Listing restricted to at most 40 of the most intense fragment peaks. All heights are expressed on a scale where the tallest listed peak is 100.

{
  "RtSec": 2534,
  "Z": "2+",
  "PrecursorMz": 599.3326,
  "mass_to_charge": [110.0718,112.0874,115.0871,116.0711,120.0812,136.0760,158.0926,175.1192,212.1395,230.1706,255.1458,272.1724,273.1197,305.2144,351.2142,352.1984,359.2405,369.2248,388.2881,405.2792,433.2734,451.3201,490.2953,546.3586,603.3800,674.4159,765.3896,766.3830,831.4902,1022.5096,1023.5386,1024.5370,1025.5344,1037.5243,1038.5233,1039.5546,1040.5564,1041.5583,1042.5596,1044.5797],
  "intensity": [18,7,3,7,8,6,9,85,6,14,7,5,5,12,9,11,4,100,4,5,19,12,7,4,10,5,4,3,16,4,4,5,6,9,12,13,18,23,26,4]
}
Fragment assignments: 175.1192 (y1 +R) | 765.3896 (y7) | 433.2734 (b1 +(tmtpro)-Q) | 490.2953 (b2 +G) | 603.3800 (b3 +I) | 674.4159 (b4 +A) | 1023.5386 (b7 +SFD) | 158.0926 (y1-NH3) | 273.1197 (y2-NH3) | 405.2792 (a1) | 112.0874 (imm. R-NH3) | 120.0812 (imm. F) | 305.2144 (tag ion) | 1024.5370 (b7 13C) | 1025.5344 (b7 13C2)
Hits: {"(tmtpro)-QGIASFDR": "high, 99%"}
Mods: a TMTpro tag on the N-terminus | Calculated monoisotopic mass: 1196.6474 Da | Explained intensity: 36% | Backbone bonds with an ion: 5 of 7 | Measured neutral mass: 1196.651 Da

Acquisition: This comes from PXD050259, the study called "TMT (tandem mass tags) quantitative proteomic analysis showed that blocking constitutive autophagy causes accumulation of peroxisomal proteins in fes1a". Sample species: Arabidopsis thaliana. Conditions of this sample: material: seedlings; medium: MS solid medium. Cleavage enzyme: trypsin. The instrument was Q Exactive HF, and the fragmentation method was HCD.